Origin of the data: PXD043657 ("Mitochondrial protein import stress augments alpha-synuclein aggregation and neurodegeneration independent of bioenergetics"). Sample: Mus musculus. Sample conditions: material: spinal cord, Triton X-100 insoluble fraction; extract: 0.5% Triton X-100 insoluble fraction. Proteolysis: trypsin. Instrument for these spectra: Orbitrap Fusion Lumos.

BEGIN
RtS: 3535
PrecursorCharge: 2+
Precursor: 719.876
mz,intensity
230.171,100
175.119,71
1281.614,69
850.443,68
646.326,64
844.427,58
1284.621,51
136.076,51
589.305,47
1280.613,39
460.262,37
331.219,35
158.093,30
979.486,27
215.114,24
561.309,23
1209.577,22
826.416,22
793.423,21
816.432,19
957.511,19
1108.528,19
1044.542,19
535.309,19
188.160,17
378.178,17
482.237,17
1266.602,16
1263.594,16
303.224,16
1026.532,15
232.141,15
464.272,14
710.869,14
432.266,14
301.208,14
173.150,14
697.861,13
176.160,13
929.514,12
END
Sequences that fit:
  [TMT6plex]-TEEGPTLSYGR (99%)
Modifications: a TMT 6/10/11-plex tag on the N-terminus
Backbone bonds with an ion: 9 of 10
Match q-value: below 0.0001
Precursor neutral mass: 1437.737 Da
Fragment assignments: imm. Y at 136.076, y1-NH3 at 158.093, y1 at 175.119, y2-NH3 at 215.114, tag ion at 230.171, y2 at 232.141, a1 at 303.224, b1 at 331.219, y3-NH3 at 378.178, a2 at 432.266, b2 at 460.262, y4 at 482.237, a3 at 561.309, b3 at 589.305, b4 at 646.326, precursor-H2O^2 at 710.869, y7 at 793.423, a6 at 816.432, b6-H2O at 826.416, b6 at 844.427, y8 at 850.443, a7 at 929.514, b7 at 957.511, y9 at 979.486, b8-H2O at 1026.532, b8 at 1044.542, y10 at 1108.528